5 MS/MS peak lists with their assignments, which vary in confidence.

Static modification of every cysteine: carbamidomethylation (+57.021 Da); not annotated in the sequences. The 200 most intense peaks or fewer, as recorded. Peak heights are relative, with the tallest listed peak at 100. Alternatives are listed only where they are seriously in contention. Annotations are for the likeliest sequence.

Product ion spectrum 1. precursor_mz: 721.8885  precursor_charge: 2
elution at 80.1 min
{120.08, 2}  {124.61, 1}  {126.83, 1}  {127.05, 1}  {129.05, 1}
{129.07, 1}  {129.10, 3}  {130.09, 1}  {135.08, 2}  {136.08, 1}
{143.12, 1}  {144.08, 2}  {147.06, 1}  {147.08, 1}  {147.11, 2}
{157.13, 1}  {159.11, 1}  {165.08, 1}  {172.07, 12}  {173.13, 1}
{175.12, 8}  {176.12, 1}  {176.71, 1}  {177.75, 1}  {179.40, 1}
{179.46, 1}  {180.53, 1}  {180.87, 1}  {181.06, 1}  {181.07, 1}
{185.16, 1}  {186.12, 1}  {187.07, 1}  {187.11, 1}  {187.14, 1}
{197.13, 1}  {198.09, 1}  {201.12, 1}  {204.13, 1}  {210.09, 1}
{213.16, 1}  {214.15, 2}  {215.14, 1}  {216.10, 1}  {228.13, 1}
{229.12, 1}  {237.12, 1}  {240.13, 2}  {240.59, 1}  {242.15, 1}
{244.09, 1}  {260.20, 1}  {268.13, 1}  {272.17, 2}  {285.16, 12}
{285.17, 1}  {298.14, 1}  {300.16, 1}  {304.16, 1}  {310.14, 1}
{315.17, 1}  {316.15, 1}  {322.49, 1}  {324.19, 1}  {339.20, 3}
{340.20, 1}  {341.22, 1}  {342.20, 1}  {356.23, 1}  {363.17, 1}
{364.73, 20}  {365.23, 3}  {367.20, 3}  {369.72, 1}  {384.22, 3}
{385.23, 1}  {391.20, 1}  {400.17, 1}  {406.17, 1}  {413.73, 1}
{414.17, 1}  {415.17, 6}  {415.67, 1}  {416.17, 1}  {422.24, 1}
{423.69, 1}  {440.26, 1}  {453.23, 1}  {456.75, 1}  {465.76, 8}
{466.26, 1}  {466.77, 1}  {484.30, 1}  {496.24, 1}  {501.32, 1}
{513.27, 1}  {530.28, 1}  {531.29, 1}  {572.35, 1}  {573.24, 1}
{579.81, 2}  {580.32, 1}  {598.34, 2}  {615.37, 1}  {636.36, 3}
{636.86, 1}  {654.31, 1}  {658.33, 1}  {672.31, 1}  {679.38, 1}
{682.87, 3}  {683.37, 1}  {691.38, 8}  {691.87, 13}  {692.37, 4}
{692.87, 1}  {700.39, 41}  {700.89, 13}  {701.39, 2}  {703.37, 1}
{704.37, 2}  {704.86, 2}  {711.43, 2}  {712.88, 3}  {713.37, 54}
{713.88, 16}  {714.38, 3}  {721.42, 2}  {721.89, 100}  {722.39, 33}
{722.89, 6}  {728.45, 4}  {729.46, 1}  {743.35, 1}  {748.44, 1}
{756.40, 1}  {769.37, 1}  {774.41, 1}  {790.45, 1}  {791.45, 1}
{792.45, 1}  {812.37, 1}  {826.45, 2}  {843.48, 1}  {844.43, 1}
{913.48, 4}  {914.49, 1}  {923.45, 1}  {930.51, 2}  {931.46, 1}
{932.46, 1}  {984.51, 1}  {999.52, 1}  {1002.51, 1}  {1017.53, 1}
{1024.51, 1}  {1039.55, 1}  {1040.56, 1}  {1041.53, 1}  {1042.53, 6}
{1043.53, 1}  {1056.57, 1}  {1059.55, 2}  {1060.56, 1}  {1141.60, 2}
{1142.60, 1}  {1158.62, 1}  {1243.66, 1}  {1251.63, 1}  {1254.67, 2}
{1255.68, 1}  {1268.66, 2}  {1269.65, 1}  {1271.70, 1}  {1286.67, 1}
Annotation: 144.08: a1+, 172.07: b1+, 175.12: y1+, 176.12: y1+ isotope, 185.16: int LV-CO, 201.12: int VE-CO, 213.16: int LV, 228.13: int IN, 229.12: int VE, 268.13: b2-NH3+, 285.16: b2+, 298.14: int VES-H2O, 316.15: int VES, 324.19: int LVE-H2O, 342.20: int LVE, 356.23: a3+, 364.73: y6++, 365.23: y6++ isotope, 367.20: b3-NH3+, 384.22: b3+, 385.23: b3+ isotope, 413.73: y7-NH3++, 422.24: y7++, 456.75: y8-H2O++, 465.76: y8++, 466.26: y8++ isotope, 466.77: y8++ 2nd isotope, 484.30: y4-NH3+, 496.24: b4-NH3+, 501.32: y4+, 513.27: b4+, 530.28: y9++, 579.81: y10++, 580.32: y10++ isotope, 598.34: y5-NH3+, 615.37: y5+, 636.36: y11++, 636.86: y11++ isotope, 711.43: y6-NH3+, 712.88: parent-H2O++, 713.37: parent-NH3++, 713.88: parent-NH3++ isotope, 714.38: parent-NH3++ 2nd isotope, 721.89: parent++, 722.39: parent++ isotope, 722.89: parent++ 2nd isotope, 728.45: y6+, 729.46: y6+ isotope, 826.45: y7-NH3+, 843.48: y7+, 913.48: y8-NH3+, 914.49: y8-NH3+ isotope, 930.51: y8+, 1041.53: y9-H2O+, 1042.53: y9-NH3+, 1043.53: y9-NH3+ isotope, 1059.55: y9+, 1060.56: y9+ isotope, 1141.60: y10-NH3+, 1142.60: y10-NH3+ isotope, 1158.62: y10+, 1251.63: b11-NH3+, 1254.67: y11-NH3+, 1255.68: y11-NH3+ isotope, 1268.66: b11+, 1271.70: y11+
Candidate: (carb)-QLVESDINGLRR, 85%
Cleavages seen: 9 of 11
Precursor neutral mass: 1441.762 Da
Residues whose order the peaks leave open: G9-R11

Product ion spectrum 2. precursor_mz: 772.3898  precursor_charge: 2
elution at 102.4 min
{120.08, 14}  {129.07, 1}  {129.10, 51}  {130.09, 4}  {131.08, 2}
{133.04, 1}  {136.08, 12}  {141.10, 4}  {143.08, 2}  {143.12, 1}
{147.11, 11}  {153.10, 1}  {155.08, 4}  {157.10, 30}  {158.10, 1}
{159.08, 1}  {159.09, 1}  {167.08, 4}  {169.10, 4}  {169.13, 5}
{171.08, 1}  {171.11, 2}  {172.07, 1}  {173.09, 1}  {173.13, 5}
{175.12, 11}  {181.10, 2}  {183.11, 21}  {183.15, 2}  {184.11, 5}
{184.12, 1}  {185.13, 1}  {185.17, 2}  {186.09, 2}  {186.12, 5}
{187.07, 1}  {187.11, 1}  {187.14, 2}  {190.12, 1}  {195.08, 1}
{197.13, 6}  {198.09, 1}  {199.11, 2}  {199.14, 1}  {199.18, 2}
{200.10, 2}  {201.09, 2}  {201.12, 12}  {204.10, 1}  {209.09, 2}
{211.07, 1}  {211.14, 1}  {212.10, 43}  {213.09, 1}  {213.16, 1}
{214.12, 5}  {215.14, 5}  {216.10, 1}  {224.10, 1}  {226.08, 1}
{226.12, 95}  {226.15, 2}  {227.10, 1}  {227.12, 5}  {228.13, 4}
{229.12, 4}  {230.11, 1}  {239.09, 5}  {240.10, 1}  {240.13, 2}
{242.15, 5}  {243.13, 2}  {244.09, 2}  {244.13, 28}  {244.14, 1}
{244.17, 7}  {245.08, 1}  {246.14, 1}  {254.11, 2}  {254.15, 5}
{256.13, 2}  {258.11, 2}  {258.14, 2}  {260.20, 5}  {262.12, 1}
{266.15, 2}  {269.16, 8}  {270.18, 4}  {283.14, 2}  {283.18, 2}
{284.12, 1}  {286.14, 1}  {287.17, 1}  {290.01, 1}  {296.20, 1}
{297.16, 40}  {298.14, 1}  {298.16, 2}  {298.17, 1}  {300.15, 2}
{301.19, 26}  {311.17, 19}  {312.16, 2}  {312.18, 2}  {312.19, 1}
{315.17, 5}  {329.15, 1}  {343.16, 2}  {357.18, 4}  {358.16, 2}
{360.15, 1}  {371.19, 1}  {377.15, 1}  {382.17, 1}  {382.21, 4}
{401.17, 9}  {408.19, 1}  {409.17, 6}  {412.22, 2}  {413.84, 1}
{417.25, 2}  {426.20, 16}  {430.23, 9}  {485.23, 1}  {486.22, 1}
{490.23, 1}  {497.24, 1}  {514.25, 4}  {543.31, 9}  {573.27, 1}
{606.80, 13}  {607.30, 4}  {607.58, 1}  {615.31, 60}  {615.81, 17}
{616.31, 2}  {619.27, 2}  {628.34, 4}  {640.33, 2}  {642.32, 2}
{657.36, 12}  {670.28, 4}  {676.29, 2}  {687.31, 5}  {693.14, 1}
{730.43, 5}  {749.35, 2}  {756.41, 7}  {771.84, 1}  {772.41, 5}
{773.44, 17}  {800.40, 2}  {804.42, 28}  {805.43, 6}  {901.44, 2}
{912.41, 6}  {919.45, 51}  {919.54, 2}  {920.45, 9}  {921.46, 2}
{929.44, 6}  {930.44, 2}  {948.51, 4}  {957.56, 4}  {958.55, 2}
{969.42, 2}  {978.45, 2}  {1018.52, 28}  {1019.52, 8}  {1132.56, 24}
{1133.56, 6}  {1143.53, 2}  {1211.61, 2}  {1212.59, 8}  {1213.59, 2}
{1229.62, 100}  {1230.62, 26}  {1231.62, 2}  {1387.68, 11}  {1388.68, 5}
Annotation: 120.08: imm(F), 129.10: a1+, 130.09: y1-NH3+, 131.08: int SA-CO, 141.10: int AP-CO, 147.11: y1+, 155.08: int GP, 157.10: b1+, 158.10: b1+ isotope, 159.08: int SA, 169.10: int AP, 184.11: int PN-CO, 186.12: int NV-CO, 187.07: int EG, 212.10: int PN, 214.12: int NV, 215.14: int LE-CO, 226.12: b2-H2O+, 226.15: y2-H2O+, 227.12: b2-H2O+ isotope, 228.13: int NL, 243.13: int LE, 244.13: b2+, 244.17: y2+, 256.13: int SAP, 262.12: int FN, 283.14: int APN, 283.18: y3-H2O+, 284.12: int EGP, 287.17: a3+, 297.16: b3-H2O+, 298.16: b3-H2O+ isotope, 300.15: int LEG, 301.19: y3+, 311.17: int PNV, 312.18: int PNV isotope, 315.17: b3+, 329.15: int NVD, 357.18: int NLE, 377.15: int DFN, 382.21: int APNV, 412.22: b4+, 426.20: int PNVD, 430.23: y4+, 490.23: int DFNL, 543.31: y5+, 573.27: int PNVDF, 606.80: y11-NH3++, 607.30: y11-NH3++ isotope, 615.31: y11++, 615.81: y11++ isotope, 640.33: y6-NH3+, 642.32: y12-NH3++, 657.36: y6+, 687.31: int PNVDFN, 804.42: y7+, 805.43: y7+ isotope, 901.44: y8-H2O+, 919.45: y8+, 920.45: y8+ isotope, 921.46: y8+ 2nd isotope, 1018.52: y9+, 1019.52: y9+ isotope, 1132.56: y10+, 1133.56: y10+ isotope, 1211.61: y11-H2O+, 1212.59: y11-NH3+, 1213.59: y11-NH3+ isotope, 1229.62: y11+, 1230.62: y11+ isotope, 1231.62: y11+ 2nd isotope, 1387.68: y13+, 1388.68: y13+ isotope
Candidate: (carb)-ISAPNVDFNLEGPK, 90%
Cleavages seen: 13 of 13
From protein: Neuroblast differentiation-associated protein AHNAK (AHNAK, Q09666)
Precursor neutral mass: 1542.765 Da
Residues whose order the peaks leave open: none

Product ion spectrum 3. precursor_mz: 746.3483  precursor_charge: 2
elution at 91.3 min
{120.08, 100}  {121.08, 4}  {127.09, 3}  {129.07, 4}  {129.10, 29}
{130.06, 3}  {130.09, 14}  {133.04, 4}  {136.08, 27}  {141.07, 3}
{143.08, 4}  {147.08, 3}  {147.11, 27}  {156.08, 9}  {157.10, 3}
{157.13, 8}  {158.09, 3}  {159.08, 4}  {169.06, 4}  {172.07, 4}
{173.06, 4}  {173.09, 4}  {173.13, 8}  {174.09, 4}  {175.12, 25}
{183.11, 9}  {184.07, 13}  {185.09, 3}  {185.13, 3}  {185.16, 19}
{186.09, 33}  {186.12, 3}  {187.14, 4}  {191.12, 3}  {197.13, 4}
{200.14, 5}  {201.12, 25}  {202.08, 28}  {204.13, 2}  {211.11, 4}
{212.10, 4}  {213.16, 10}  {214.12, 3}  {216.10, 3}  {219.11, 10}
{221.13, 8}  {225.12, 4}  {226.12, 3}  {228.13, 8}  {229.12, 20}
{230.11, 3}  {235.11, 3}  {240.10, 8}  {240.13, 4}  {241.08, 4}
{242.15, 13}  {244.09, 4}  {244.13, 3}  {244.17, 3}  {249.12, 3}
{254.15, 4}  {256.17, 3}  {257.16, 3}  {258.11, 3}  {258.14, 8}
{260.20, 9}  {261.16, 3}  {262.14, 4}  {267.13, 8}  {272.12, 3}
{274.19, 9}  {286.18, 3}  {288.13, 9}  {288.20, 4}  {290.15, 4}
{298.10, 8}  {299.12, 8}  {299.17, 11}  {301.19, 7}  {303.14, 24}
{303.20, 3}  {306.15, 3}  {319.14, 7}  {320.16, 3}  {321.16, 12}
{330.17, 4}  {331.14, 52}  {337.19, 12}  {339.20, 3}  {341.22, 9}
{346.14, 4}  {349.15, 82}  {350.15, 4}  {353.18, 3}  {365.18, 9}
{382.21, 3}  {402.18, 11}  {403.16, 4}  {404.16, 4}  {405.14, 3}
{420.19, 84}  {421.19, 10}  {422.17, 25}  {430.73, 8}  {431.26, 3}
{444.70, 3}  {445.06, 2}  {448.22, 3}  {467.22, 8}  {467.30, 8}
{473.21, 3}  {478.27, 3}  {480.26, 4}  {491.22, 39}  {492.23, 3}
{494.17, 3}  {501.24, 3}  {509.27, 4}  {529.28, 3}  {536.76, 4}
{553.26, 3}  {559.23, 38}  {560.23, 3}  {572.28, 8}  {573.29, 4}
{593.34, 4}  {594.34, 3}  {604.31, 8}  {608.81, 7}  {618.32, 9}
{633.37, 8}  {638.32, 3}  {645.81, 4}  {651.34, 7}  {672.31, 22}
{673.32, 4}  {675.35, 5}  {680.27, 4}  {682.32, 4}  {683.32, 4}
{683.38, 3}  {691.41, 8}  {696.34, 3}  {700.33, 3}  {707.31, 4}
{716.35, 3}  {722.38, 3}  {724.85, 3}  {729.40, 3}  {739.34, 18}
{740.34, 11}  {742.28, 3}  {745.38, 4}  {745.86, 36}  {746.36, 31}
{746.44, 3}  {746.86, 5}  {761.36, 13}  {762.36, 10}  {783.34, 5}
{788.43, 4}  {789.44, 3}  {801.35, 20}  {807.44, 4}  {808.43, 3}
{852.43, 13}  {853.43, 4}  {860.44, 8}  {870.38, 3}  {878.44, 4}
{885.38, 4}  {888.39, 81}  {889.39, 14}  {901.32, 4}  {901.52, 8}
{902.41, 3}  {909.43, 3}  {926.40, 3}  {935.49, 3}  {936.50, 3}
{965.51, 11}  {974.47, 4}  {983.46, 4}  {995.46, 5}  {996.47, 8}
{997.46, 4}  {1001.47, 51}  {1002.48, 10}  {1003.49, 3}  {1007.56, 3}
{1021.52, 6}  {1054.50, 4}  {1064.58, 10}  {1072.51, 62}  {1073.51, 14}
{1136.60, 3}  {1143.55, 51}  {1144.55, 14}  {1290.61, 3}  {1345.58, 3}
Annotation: 120.08: imm(F), 121.08: imm(F) isotope, 129.10: y1-H2O+, 130.09: y1-NH3+, 133.04: imm(C(cam)), 143.08: int AA, 147.11: y1+, 157.13: int AL-CO, 173.13: int LS-CO, 174.09: a2+, 183.11: int LS-H2O, 184.07: b2-H2O+, 185.13: int AL, 191.12: int FA-CO, 201.12: int LS, 202.08: b2+, 219.11: int FA, 221.13: int TF-CO, 244.13: y2-H2O+, 249.12: int TF, 256.17: int AAL, 262.14: y2+, 290.15: int FAA, 298.10: int HC, 320.16: int TFA, 321.16: a3+, 330.17: int LSE, 331.14: b3-H2O+, 349.15: b3+, 350.15: b3+ isotope, 402.18: b4-H2O+, 404.16: y3-H2O+, 405.14: y3-NH3+, 420.19: b4+, 421.19: b4+ isotope, 422.17: y3+, 444.70: y7++, 467.22: int SELH, 473.21: b5-H2O+, 491.22: b5+, 492.23: b5+ isotope, 501.24: y8++, 536.76: y9++, 559.23: y4+, 560.23: y4+ isotope, 572.28: y10++, 604.31: b6+, 645.81: y11++, 672.31: y5+, 673.32: y5+ isotope, 696.34: y12++, 783.34: y6-H2O+, 801.35: y6+, 870.38: y7-H2O+, 888.39: y7+, 889.39: y7+ isotope, 983.46: y8-H2O+, 1001.47: y8+, 1002.48: y8+ isotope, 1003.49: y8+ 2nd isotope, 1054.50: y9-H2O+, 1072.51: y9+, 1073.51: y9+ isotope, 1143.55: y10+, 1144.55: y10+ isotope, 1290.61: y11+, 1345.58: b12+
Candidate: (carb)-GTFAALSELHCDK, 85%
Cleavages seen: 12 of 12
From protein: Hemoglobin subunit beta (HBB, P02070)
Precursor neutral mass: 1490.682 Da
Residues whose order the peaks leave open: none

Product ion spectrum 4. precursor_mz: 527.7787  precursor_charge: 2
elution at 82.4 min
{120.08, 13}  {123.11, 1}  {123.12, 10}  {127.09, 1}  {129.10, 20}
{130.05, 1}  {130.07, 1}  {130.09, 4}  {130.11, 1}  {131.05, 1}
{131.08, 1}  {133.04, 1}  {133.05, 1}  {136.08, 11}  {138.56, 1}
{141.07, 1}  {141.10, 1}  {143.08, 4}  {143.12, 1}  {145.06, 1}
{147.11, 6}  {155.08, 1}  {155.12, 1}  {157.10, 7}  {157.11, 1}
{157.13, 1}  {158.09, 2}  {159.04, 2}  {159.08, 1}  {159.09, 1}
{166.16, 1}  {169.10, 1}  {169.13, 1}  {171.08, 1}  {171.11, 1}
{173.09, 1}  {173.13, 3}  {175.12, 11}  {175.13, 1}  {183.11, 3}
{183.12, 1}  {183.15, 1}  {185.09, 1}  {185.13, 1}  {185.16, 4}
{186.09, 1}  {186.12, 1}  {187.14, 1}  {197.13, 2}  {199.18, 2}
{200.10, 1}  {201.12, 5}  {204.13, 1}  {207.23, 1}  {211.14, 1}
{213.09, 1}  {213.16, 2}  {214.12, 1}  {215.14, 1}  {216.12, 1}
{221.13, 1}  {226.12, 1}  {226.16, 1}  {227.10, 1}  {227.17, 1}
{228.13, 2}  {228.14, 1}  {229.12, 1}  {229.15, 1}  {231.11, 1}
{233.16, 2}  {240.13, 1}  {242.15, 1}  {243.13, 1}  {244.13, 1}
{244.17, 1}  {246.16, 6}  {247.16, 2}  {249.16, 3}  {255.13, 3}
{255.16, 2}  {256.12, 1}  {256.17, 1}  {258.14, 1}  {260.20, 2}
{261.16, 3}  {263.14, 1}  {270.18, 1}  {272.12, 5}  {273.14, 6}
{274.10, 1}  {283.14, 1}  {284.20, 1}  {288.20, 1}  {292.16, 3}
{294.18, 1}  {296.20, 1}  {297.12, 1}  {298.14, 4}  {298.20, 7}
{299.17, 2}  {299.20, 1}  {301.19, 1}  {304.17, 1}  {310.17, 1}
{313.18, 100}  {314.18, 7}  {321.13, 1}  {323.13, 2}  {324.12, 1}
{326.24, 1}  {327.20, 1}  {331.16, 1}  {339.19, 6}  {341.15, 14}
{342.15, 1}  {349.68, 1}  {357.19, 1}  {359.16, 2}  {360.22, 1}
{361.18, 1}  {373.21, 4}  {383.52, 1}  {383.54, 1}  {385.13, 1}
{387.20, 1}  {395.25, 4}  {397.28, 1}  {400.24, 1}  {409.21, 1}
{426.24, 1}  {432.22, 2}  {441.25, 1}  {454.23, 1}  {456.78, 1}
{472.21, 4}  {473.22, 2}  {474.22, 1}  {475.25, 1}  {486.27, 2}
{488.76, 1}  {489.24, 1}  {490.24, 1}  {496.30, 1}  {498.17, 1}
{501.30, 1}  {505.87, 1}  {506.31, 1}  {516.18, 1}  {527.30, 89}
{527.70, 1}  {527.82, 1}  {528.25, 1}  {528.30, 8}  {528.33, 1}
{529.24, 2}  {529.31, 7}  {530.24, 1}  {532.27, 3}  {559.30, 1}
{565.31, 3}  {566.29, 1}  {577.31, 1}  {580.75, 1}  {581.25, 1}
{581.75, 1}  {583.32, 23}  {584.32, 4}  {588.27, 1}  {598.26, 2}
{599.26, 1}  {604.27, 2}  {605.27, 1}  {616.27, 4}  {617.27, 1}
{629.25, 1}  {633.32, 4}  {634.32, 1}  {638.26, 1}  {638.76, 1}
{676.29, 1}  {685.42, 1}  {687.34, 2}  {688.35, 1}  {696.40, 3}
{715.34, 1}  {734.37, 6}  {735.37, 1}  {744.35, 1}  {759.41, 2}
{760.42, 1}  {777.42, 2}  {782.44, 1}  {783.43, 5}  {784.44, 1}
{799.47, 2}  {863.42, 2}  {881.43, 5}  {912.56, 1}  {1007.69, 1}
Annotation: 131.05: a1+, 157.11: y1-H2O+, 158.09: y1-NH3+, 159.04: b1+, 175.12: y1+, 244.13: a2+, 272.12: b2+, 292.16: y5++, 294.18: int PPV, 331.16: a3+, 341.15: b3-H2O+, 342.15: b3-H2O+ isotope, 359.16: b3+, 409.21: int PPVD, 454.23: b4-H2O+, 486.27: y4+, 565.31: y5-H2O+, 566.29: y5-NH3+, 583.32: y5+, 584.32: y5+ isotope, 696.40: y6+, 783.43: y7+, 784.44: y7+ isotope
Candidate: (carb)-DLSLPPVDR, 85%
Cleavages seen: 6 of 8
From protein: Puromycin-sensitive aminopeptidase (NPEPPS, P55786)
Precursor neutral mass: 1053.543 Da
Residues whose order the peaks leave open: P6-D8

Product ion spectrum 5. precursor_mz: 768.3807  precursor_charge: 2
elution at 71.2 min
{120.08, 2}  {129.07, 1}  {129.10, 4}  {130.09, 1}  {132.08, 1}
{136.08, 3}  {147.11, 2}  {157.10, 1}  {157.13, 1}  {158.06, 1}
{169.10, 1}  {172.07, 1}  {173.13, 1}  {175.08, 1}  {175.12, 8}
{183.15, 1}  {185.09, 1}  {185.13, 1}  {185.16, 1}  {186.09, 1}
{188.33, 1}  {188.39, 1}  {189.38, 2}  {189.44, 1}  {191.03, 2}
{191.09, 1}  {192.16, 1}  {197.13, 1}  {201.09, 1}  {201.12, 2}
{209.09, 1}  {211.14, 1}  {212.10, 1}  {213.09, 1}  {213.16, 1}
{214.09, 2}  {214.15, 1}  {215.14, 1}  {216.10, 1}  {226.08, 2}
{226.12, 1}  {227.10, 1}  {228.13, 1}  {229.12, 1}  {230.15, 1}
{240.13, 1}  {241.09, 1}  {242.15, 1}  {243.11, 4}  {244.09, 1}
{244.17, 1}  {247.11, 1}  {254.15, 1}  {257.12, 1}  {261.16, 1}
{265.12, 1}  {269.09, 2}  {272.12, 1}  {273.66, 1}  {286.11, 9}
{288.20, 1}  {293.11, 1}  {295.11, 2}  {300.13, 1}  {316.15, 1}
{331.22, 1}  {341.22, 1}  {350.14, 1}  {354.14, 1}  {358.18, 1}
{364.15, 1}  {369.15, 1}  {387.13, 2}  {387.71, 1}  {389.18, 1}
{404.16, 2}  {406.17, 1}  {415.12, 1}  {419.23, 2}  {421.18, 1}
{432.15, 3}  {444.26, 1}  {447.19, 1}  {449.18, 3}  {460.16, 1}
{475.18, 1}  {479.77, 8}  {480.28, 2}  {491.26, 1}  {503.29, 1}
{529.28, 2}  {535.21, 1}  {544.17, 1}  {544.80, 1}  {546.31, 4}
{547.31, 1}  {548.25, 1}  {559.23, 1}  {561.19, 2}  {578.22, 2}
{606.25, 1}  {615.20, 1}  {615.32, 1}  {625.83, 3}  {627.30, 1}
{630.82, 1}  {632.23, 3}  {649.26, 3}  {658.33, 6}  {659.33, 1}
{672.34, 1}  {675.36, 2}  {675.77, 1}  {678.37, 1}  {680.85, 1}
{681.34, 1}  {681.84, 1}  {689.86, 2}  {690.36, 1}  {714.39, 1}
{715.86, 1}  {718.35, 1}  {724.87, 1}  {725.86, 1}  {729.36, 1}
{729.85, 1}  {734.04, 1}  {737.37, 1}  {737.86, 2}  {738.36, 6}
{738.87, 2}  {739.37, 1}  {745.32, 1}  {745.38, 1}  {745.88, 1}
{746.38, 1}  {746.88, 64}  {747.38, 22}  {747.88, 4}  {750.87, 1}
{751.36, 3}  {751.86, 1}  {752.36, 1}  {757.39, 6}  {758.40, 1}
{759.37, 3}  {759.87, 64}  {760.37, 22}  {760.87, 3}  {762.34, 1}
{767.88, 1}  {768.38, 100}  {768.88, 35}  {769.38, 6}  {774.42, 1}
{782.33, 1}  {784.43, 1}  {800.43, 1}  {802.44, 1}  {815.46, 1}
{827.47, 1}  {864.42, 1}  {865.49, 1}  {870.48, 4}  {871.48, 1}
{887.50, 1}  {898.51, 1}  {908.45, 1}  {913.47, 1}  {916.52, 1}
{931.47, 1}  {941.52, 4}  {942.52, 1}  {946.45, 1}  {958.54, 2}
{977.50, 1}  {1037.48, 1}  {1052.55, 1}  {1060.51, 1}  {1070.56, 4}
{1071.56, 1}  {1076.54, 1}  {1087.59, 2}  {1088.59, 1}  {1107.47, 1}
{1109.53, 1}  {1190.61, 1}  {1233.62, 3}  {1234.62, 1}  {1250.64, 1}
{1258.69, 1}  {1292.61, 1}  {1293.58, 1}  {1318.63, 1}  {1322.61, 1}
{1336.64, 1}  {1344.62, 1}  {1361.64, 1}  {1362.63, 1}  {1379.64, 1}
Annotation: 136.08: imm(Y), 157.13: int AL-CO, 158.06: b1+, 175.12: y1+, 185.13: int AL, 185.16: int LV-CO, 201.09: int EA, 201.12: int VE-CO, 213.16: int LV, 216.10: int TN, 229.12: int VE, 265.12: int YE-CO, 269.09: b2-NH3+, 286.11: b2+, 293.11: int YE, 331.22: y2+, 364.15: int YEA, 387.71: y6++, 432.15: b3-NH3+, 444.26: y7++, 449.18: b3+, 479.77: y8++, 480.28: y8++ isotope, 529.28: y4-NH3+, 546.31: y4+, 547.31: y4+ isotope, 561.19: b4-NH3+, 578.22: b4+, 625.83: y10++, 632.23: b5-NH3+, 649.26: b5+, 658.33: y5-NH3+, 659.33: y5-NH3+ isotope, 675.36: y5+, 680.85: y11-H2O++, 681.34: y11-NH3++, 681.84: y11-NH3++ isotope, 689.86: y11++, 690.36: y11++ isotope, 745.32: b6-NH3+, 757.39: y6-NH3+, 758.40: y6-NH3+ isotope, 759.37: parent-H2O++, 759.87: parent-NH3++, 760.37: parent-NH3++ isotope, 760.87: parent-NH3++ 2nd isotope, 762.34: b6+, 768.38: parent++, 768.88: parent++ isotope, 769.38: parent++ 2nd isotope, 774.42: y6+, 870.48: y7-NH3+, 871.48: y7-NH3+ isotope, 887.50: y7+, 941.52: y8-NH3+, 942.52: y8-NH3+ isotope, 958.54: y8+, 1070.56: y9-NH3+, 1071.56: y9-NH3+ isotope, 1087.59: y9+, 1088.59: y9+ isotope, 1233.62: y10-NH3+, 1234.62: y10-NH3+ isotope, 1250.64: y10+, 1344.62: b11-NH3+, 1361.64: b11+
Candidate: (carb)-NQYEALVETNRR, 80%
Precursor neutral mass: 1534.747 Da

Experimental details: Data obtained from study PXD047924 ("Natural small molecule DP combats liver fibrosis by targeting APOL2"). The sample under study is from Homo sapiens. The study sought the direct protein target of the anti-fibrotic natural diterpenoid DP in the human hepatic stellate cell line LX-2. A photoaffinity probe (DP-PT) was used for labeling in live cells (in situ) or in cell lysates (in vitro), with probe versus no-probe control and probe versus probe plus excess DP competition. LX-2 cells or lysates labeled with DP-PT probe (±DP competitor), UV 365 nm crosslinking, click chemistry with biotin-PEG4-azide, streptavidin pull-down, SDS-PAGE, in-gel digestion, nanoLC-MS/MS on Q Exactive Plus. The sample: strain: LX-2; material: hepatic stellate cells (live-cell labeling); comparison: 20 µM DP-PT probe versus 20 µM DP-PT probe plus 100 µM DP. Digestion was done with trypsin. Ion dissociation was performed by HCD.